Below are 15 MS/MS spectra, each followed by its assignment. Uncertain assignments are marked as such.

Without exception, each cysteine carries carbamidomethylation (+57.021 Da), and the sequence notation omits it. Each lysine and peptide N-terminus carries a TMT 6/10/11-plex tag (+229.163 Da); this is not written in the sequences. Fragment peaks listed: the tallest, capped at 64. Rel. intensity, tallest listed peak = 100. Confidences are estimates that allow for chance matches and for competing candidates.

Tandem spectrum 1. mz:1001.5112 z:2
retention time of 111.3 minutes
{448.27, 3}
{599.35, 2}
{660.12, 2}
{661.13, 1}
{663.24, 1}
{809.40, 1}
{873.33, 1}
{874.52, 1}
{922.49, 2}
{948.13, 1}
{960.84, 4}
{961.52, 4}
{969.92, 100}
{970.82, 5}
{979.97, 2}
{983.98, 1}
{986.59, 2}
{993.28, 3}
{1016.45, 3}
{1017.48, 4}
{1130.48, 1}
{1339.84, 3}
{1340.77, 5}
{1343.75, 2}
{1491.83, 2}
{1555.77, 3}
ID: TM[Oxidation]ANPIIGNGGAPDTTAR
ID confidence: likely
Interpreted peaks: 448.27 -> y4 | 1016.45 -> y11 | 1339.84 -> y14

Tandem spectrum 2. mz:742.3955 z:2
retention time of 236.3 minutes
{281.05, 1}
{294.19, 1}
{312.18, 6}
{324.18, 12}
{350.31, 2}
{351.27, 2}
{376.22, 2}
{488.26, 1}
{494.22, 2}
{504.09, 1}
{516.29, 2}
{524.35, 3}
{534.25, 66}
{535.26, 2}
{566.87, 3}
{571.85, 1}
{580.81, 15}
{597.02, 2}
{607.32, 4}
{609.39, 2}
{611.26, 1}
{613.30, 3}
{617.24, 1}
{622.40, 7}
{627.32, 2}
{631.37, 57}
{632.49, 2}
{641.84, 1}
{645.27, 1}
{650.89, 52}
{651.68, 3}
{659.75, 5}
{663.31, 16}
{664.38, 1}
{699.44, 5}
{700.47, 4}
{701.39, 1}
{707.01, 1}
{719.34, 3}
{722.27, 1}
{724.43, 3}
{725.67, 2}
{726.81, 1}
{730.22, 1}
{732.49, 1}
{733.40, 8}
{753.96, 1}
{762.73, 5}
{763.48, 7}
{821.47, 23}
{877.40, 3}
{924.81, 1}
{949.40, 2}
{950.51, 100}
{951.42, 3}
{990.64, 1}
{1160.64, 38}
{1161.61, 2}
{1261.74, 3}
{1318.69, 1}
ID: TYLDVEPITGF
ID confidence: near certain
Interpreted peaks: 324.18 -> y3 | 534.25 -> y5 | 535.26 -> y5+i | 607.32 -> b3 | 663.31 -> y6 | 664.38 -> y6+i | 733.40 -> prec-18(2+) | 821.47 -> b5 | 877.40 -> y8 | 950.51 -> b6 | 951.42 -> b6+i | 1160.64 -> b8 | 1161.61 -> b8+i | 1261.74 -> b9 | 1318.69 -> b10

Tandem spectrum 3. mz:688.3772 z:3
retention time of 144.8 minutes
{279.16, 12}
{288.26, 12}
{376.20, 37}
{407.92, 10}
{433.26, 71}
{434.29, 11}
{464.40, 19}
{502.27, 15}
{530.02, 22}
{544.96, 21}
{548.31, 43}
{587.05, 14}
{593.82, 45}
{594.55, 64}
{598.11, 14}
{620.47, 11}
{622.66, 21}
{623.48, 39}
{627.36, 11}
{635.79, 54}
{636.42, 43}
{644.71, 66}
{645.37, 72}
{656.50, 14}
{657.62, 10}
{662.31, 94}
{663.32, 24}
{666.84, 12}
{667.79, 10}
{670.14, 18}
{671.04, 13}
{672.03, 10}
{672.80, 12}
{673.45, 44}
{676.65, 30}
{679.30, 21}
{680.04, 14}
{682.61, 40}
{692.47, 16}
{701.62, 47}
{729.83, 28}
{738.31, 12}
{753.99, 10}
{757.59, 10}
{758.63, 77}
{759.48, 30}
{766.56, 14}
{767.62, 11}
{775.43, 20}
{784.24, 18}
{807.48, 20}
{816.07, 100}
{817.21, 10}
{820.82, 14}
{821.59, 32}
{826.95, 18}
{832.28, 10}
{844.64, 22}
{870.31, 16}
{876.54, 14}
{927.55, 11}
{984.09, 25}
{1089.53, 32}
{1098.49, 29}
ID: RDEIAIMETINN[Deamidated]GK
ID confidence: near certain
Interpreted peaks: 376.20 -> y1 | 407.92 -> b5(2+) | 433.26 -> y2 | 434.29 -> y2+i | 464.40 -> b6(2+) | 530.02 -> b7(2+) | 548.31 -> y3 | 594.55 -> b8(2+) | 644.71 -> b9(2+) | 662.31 -> y4 | 663.32 -> y4+i | 682.61 -> prec-18(3+) | 692.47 -> b10-18(2+) | 701.62 -> b10(2+) | 758.63 -> b11(2+) | 775.43 -> y5 | 816.07 -> b12(2+) | 844.64 -> b13(2+) | 876.54 -> y6 | 927.55 -> b6

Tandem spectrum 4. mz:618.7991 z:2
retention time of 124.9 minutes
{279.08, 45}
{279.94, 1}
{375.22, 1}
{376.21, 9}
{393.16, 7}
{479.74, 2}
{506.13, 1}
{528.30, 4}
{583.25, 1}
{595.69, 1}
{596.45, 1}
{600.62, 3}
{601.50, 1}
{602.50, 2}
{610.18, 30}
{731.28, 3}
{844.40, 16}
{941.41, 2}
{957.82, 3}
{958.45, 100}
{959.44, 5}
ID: DQEELNPY
ID confidence: near certain
Interpreted peaks: 279.08 -> y2 | 376.21 -> y3-17 | 393.16 -> y3 | 731.28 -> b4 | 844.40 -> b5 | 941.41 -> b6-17 | 958.45 -> b6 | 959.44 -> b6+i

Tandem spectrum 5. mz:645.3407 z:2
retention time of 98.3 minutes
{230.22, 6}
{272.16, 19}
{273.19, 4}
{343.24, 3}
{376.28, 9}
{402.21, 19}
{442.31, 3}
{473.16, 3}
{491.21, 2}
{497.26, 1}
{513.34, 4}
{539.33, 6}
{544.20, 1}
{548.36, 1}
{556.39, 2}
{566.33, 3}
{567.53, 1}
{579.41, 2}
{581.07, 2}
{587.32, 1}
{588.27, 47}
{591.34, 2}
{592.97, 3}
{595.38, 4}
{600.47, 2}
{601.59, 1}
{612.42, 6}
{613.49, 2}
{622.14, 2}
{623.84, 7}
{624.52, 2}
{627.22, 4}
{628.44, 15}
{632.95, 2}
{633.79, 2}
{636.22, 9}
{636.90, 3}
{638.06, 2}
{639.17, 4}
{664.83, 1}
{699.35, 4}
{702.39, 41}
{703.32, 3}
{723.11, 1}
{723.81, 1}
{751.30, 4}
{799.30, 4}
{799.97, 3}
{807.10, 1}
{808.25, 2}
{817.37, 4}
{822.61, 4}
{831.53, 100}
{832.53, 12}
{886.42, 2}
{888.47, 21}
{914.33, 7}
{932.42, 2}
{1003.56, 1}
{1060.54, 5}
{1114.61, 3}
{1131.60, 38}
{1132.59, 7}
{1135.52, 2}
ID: GDADYYK
ID confidence: near certain
Interpreted peaks: 376.28 -> y1 | 402.21 -> b2 | 473.16 -> b3 | 539.33 -> y2 | 588.27 -> b4 | 636.22 -> prec-18(2+) | 702.39 -> y3 | 703.32 -> y3+i | 751.30 -> b5 | 817.37 -> y4 | 886.42 -> a6 | 888.47 -> y5 | 914.33 -> b6

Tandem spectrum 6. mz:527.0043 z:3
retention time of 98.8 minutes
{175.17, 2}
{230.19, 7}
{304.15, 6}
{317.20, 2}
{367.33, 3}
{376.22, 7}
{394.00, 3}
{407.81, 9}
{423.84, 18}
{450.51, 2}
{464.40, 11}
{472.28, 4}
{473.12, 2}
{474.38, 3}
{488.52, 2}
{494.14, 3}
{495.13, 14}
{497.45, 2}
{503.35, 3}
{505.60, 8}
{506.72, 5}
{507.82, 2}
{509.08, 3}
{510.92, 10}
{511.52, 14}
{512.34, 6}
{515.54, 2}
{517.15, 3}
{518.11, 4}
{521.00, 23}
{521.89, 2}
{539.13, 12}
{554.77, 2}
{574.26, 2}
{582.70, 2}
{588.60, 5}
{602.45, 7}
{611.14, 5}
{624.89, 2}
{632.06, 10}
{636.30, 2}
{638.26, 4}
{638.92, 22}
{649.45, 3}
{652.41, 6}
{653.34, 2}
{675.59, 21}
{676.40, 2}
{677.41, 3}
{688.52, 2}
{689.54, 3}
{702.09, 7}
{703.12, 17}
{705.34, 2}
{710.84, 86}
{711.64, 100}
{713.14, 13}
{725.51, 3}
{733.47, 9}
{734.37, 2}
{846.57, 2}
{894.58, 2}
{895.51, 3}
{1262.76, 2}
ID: SSVTELKK
ID confidence: very likely
Interpreted peaks: 317.20 -> b1 | 423.84 -> b6(2+) or y3(2+) | 488.52 -> y4(2+) | 503.35 -> b3 | 521.00 -> prec-18(3+) | 539.13 -> y5(2+) | 588.60 -> y6(2+) | 602.45 -> b7(2+) | 632.06 -> y7(2+) | 733.47 -> y2 | 734.37 -> y2+i | 1262.76 -> y7

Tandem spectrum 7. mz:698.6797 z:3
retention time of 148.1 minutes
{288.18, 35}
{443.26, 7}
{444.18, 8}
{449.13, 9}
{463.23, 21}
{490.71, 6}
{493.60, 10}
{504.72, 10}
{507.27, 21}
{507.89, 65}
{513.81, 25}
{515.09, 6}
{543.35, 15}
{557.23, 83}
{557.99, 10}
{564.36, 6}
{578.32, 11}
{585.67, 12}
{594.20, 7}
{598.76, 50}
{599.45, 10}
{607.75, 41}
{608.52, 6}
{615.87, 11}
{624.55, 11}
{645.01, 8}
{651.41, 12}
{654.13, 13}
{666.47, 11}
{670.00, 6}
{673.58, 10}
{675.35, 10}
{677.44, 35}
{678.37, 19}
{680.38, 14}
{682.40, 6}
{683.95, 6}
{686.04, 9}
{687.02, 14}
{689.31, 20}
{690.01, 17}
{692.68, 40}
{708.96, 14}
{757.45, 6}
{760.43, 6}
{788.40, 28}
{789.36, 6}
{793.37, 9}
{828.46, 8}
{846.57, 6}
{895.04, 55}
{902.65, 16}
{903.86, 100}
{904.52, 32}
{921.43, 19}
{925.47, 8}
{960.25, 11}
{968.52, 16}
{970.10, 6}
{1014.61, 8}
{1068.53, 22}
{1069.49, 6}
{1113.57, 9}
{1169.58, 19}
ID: GVECIHTFGADFQDIR
ID confidence: near certain
Interpreted peaks: 288.18 -> y2 | 463.23 -> b6(2+) | 513.81 -> b7(2+) | 578.32 -> b8-18(2+) | 585.67 -> y10(2+) | 615.87 -> b9(2+) | 651.41 -> b10(2+) | 654.13 -> y11(2+) | 675.35 -> b4 | 678.37 -> y5 | 692.68 -> prec-18(3+) | 708.96 -> b11(2+) | 760.43 -> a5 | 788.40 -> b5 | 789.36 -> b5+i | 793.37 -> y6 | 895.04 -> b14-18(2+) | 903.86 -> b14(2+) | 904.52 -> y15(2+) | 921.43 -> y8 | 925.47 -> b6 | 1068.53 -> y9 | 1069.49 -> y9+i | 1169.58 -> y10

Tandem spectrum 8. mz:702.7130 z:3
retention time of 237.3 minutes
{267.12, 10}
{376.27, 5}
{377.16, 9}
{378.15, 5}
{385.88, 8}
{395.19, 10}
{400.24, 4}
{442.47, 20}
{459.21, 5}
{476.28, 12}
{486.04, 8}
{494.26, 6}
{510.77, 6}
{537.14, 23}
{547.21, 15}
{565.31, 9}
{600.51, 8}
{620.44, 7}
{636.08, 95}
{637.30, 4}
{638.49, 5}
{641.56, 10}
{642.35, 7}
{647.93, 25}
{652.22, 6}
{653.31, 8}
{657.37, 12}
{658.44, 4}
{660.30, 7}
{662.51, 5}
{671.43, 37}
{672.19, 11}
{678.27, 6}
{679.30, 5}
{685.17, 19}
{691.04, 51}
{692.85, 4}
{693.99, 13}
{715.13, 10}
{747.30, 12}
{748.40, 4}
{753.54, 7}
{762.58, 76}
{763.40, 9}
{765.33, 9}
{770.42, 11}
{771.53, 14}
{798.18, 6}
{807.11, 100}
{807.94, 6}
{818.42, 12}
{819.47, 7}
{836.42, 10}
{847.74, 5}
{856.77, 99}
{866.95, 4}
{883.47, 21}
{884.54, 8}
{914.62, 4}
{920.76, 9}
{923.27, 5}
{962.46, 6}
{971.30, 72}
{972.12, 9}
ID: GEQILLSDNAASLAVQTF
ID confidence: very likely
Interpreted peaks: 267.12 -> y2 | 377.16 -> y3-18 | 385.88 -> b5(2+) | 395.19 -> y3 | 476.28 -> y4-18 | 494.26 -> y4 | 547.21 -> y5-18 | 565.31 -> y5 | 636.08 -> b10(2+) | 657.37 -> b4 | 658.44 -> b4+i | 671.43 -> b11(2+) | 678.27 -> y6 | 715.13 -> b12(2+) | 747.30 -> y7-18 | 762.58 -> b13-18(2+) | 765.33 -> y7 | 770.42 -> b5 | 771.53 -> b13(2+) | 807.11 -> b14(2+) | 818.42 -> y8-18 | 836.42 -> y8 | 856.77 -> b15(2+) | 883.47 -> b6 | 884.54 -> b6+i | 920.76 -> b16(2+) | 971.30 -> b17(2+)

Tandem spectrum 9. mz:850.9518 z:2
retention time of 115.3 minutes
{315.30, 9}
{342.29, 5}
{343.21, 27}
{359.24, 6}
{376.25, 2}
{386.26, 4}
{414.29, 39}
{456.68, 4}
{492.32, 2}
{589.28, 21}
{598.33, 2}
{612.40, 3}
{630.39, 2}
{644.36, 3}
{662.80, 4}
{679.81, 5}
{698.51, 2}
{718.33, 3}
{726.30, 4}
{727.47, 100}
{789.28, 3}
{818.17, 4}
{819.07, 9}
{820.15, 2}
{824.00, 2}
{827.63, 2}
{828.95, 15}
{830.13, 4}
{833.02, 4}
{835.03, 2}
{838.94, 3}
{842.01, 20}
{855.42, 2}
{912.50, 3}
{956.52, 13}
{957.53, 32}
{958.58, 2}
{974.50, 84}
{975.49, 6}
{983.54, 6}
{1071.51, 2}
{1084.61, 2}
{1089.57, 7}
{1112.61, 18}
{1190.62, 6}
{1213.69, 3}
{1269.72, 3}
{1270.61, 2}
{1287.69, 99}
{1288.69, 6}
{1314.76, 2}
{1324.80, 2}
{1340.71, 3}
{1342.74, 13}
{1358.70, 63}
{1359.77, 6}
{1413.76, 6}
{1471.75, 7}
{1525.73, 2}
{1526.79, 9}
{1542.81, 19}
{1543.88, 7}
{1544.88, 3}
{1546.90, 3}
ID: IAPTDQGAETEALR
ID confidence: near certain
Interpreted peaks: 315.30 -> a1 | 342.29 -> y3-17 | 343.21 -> b1 | 359.24 -> y3 | 414.29 -> b2 | 589.28 -> y5 | 612.40 -> b4 | 644.36 -> y12(2+) | 679.81 -> y13(2+) | 718.33 -> y6 | 727.47 -> b5 | 789.28 -> y7 | 842.01 -> prec-18(2+) | 855.42 -> b6 | 912.50 -> b7 | 956.52 -> y9-18 | 957.53 -> y9-17 | 958.58 -> y9-17+i | 974.50 -> y9 | 975.49 -> y9+i | 983.54 -> b8 | 1071.51 -> y10-18 | 1084.61 -> a9 | 1089.57 -> y10 | 1112.61 -> b9 | 1190.62 -> y11 | 1213.69 -> b10 | 1269.72 -> y12-18 | 1287.69 -> y12 | 1288.69 -> y12+i | 1340.71 -> y13-18 | 1342.74 -> b11 | 1358.70 -> y13 | 1359.77 -> y13+i | 1413.76 -> b12 | 1526.79 -> b13

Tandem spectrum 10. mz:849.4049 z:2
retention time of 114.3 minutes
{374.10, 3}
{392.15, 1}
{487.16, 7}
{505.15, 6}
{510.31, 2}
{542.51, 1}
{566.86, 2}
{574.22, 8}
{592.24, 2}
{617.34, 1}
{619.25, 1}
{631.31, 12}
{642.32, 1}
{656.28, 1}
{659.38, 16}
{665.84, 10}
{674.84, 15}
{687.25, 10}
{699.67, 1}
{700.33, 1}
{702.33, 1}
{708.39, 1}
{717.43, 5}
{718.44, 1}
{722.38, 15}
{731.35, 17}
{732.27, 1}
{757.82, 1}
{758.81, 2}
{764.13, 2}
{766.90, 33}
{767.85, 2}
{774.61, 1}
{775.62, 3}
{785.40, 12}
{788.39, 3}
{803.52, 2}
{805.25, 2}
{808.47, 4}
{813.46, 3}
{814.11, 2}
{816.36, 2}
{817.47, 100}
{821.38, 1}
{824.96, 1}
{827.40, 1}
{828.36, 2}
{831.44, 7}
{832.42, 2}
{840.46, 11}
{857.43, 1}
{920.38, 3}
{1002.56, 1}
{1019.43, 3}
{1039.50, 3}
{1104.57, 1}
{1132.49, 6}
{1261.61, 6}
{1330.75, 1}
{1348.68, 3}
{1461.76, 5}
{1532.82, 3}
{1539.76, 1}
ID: RGTDECAIESIAM[Oxidation]
ID confidence: near certain
Interpreted peaks: 566.86 -> b8(2+) | 631.31 -> a4 or b9(2+) | 659.38 -> b4 | 665.84 -> b10-18(2+) | 674.84 -> b10(2+) | 722.38 -> b11-18(2+) | 731.35 -> b11(2+) | 766.90 -> b12(2+) | 788.39 -> b5 | 840.46 -> prec-18(2+) | 920.38 -> a6 | 1019.43 -> b7 | 1039.50 -> y9 | 1132.49 -> b8 | 1261.61 -> b9 | 1348.68 -> b10 | 1461.76 -> b11 | 1532.82 -> b12

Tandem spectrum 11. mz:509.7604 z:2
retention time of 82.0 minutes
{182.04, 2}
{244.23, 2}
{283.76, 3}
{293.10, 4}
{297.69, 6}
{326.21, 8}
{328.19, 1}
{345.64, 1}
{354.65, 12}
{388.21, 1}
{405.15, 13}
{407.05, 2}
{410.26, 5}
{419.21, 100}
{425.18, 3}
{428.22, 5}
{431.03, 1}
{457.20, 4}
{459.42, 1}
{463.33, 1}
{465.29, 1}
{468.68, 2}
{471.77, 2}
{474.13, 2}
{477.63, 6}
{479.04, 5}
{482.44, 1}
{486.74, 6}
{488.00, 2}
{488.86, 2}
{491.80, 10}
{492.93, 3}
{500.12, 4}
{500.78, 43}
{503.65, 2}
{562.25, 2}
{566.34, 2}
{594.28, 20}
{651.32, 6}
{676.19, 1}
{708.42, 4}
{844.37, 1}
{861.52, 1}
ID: IGGHGGEY
ID confidence: near certain
Interpreted peaks: 293.10 -> y2-18 | 326.21 -> b5(2+) | 354.65 -> b6(2+) | 407.05 -> y4-18 | 419.21 -> b7(2+) | 425.18 -> y4 | 457.20 -> b3 | 500.78 -> prec-18(2+) | 594.28 -> b4 | 651.32 -> b5 | 708.42 -> b6

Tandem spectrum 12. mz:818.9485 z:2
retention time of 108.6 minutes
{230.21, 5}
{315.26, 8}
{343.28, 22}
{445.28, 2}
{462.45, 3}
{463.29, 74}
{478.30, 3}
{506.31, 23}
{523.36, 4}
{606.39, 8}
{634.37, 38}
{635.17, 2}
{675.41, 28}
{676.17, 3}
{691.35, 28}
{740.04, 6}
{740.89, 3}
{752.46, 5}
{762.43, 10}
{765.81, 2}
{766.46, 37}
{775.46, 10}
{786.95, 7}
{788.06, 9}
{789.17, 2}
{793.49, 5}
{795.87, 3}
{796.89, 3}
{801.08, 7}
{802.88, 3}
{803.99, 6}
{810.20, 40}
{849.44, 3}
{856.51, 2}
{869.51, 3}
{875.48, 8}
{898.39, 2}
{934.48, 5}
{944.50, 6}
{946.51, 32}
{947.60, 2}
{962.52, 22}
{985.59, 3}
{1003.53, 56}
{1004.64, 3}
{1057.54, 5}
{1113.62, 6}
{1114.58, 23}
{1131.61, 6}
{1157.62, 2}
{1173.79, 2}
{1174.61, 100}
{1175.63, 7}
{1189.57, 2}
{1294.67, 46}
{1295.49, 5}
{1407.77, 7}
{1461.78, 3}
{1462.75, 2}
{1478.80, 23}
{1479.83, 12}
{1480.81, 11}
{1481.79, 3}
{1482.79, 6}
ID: IYQGPSSPDKS
ID confidence: near certain
Interpreted peaks: 315.26 -> a1 | 343.28 -> b1 | 445.28 -> y2-18 | 463.29 -> y2 | 478.30 -> a2 | 506.31 -> b2 | 606.39 -> a3 | 634.37 -> b3 | 635.17 -> b3+i | 675.41 -> y4 | 691.35 -> b4 | 762.43 -> y5 | 766.46 -> b10(2+) | 810.20 -> prec-18(2+) | 849.44 -> y6 | 875.48 -> b6 | 934.48 -> a7 | 944.50 -> b7-18 | 946.51 -> y7 | 947.60 -> y7+i | 962.52 -> b7 | 985.59 -> y8-18 | 1003.53 -> y8 | 1004.64 -> y8+i | 1113.62 -> y9-18 | 1114.58 -> y9-17 | 1131.61 -> y9 | 1157.62 -> b9-17 | 1174.61 -> b9 | 1175.63 -> b9+i | 1294.67 -> y10 | 1295.49 -> y10+i

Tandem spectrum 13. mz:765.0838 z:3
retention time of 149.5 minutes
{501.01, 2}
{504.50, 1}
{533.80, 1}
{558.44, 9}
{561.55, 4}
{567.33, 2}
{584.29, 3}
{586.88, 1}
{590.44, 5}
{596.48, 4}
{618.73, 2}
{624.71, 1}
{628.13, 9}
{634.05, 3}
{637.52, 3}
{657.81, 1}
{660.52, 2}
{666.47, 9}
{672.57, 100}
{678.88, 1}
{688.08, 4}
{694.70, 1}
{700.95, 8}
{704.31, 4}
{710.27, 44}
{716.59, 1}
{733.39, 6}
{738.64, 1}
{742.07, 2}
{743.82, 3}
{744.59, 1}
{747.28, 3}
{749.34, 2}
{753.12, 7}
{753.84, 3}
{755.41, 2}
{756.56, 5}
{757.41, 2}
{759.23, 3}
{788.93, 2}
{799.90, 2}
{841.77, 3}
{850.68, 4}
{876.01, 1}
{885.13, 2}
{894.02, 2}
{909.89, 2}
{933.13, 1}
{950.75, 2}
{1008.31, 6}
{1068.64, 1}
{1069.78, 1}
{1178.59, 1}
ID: VTNVKDGTTHSTSLDLF
ID confidence: near certain
Interpreted peaks: 558.44 -> b6(2+) | 628.13 -> b14-18(3+) or b8-18(2+) | 637.52 -> b8(2+) | 666.47 -> b15-18(3+) | 672.57 -> b15(3+) | 688.08 -> b9(2+) | 710.27 -> b16(3+) | 756.56 -> b10(2+) | 759.23 -> prec-18(3+) | 850.68 -> b12(2+) | 1008.31 -> b15(2+)

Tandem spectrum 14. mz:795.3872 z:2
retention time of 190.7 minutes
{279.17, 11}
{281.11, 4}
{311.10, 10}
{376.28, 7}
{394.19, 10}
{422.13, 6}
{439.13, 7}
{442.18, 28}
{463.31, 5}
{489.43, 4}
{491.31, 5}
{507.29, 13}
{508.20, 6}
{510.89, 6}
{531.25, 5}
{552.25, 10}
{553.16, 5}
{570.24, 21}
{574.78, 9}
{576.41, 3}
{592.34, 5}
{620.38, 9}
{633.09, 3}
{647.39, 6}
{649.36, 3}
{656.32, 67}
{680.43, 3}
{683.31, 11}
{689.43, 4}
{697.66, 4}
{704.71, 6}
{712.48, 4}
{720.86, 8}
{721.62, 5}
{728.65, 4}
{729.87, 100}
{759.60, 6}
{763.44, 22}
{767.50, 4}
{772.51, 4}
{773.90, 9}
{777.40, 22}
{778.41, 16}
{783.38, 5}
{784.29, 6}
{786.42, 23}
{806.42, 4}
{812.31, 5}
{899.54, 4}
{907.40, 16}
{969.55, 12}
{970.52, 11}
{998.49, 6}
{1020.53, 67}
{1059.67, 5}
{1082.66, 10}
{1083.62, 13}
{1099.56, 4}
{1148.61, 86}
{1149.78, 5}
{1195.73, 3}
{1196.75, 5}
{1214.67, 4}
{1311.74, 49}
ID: NFTGEEIQYM[Oxidation]L
ID confidence: near certain
Interpreted peaks: 279.17 -> y2 | 442.18 -> y3 | 463.31 -> a2 | 491.31 -> b2 | 552.25 -> y4-18 | 570.24 -> y4 | 592.34 -> b3 | 649.36 -> b4 | 683.31 -> y5 | 778.41 -> b5 | 786.42 -> prec-18(2+) | 812.31 -> y6 | 907.40 -> b6 | 998.49 -> y8 | 1020.53 -> b7 | 1099.56 -> y9 | 1148.61 -> b8 | 1149.78 -> b8+i | 1311.74 -> b9

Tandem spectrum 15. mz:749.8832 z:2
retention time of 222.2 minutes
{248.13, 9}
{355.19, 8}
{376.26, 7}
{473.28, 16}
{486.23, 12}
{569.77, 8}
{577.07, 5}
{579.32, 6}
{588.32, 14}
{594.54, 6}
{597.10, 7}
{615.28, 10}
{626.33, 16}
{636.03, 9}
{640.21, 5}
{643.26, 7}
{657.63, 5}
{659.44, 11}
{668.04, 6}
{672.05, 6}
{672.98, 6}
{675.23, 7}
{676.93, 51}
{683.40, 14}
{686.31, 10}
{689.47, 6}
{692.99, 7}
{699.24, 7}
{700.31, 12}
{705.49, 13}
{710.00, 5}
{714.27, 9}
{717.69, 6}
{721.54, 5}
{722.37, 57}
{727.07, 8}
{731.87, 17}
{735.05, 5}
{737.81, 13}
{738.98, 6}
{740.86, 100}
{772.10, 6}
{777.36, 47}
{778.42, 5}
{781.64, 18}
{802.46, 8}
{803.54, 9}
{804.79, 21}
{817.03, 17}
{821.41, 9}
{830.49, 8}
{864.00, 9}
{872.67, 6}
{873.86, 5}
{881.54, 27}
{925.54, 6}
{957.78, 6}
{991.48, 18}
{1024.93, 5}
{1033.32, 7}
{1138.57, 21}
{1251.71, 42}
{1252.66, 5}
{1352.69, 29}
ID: TYDLPGDFLTQ
ID confidence: near certain
Interpreted peaks: 248.13 -> y2 | 722.37 -> b4 | 740.86 -> prec-18(2+) | 777.36 -> y7 | 778.42 -> y7+i | 802.46 -> b5-17 | 991.48 -> b7 | 1138.57 -> b8 | 1251.71 -> b9 | 1252.66 -> b9+i | 1352.69 -> b10

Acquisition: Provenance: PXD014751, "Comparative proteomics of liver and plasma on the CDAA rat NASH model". Species sampled: Rattus norvegicus. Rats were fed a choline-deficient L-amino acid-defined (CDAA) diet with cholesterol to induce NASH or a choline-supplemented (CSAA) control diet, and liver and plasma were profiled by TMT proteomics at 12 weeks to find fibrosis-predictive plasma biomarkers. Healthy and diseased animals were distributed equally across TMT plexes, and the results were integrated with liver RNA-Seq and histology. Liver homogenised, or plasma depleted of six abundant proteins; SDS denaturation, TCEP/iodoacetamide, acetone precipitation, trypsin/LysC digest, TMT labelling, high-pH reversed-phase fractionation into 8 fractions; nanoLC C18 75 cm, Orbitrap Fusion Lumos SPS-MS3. Experimental condition: strain: Han Wistar (RjHan:WI); time: 12 weeks on diet; diet: CDAA and CSAA animals mixed in one TMT plex. For digestion, trypsin was used. Which instrument and fragmentation? Orbitrap Fusion Lumos and CID. Fragment masses are of low resolution, good to about 0.5 m/z.